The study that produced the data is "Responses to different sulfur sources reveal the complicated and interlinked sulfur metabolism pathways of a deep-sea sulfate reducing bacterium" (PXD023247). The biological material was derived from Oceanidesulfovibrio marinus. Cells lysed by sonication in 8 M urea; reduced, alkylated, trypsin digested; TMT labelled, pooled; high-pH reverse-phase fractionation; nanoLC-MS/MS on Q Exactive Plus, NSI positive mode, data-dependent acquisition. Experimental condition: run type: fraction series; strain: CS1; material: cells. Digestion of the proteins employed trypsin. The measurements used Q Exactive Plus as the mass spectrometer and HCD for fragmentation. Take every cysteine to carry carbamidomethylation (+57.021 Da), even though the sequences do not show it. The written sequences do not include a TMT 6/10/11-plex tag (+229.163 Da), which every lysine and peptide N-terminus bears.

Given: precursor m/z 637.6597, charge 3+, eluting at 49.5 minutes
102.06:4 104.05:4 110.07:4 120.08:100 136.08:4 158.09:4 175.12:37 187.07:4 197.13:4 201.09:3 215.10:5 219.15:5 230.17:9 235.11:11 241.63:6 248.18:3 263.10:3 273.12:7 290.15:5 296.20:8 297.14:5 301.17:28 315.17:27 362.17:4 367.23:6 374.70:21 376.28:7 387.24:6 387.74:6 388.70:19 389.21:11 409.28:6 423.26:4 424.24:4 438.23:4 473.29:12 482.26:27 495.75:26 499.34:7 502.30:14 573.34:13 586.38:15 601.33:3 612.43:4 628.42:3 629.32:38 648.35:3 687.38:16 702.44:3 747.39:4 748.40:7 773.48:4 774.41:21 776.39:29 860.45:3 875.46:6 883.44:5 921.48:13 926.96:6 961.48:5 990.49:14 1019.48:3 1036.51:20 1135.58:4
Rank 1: HDFFVDFSNALVDR
Assignment confidence: 0.99
Alternative assignments: n/a
Molecular formula: C85[13C]4H128N21[15N]O25
Calculated mass: 1909.9526 Da
Intensity explained: 72%
Bonds covered: 13 of 13
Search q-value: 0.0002
Observed mass: 1909.957 Da
Stretches of unproven order: none
Peak annotations:
110.07	imm. H
120.08	imm. F
158.09	y1-NH3
175.12	y1
215.10	int(VD)
230.17	tag ion
235.11	int(FS)
241.63	b2++
263.10	int(DF)
273.12	y2-NH3
290.15	y2
315.17	b3++
362.17	int(FVD)
367.23	b1
388.70	b4++
389.21	y3
438.23	b5++
482.26	b2
495.75	b6++
502.30	y4
573.34	y5
601.33	a3
629.32	b3
687.38	y6
748.40	a4
774.41	y7
776.39	b4
875.46	b5
921.48	y8
990.49	b6
1019.48	y9-NH3
1036.51	y9
1135.58	y10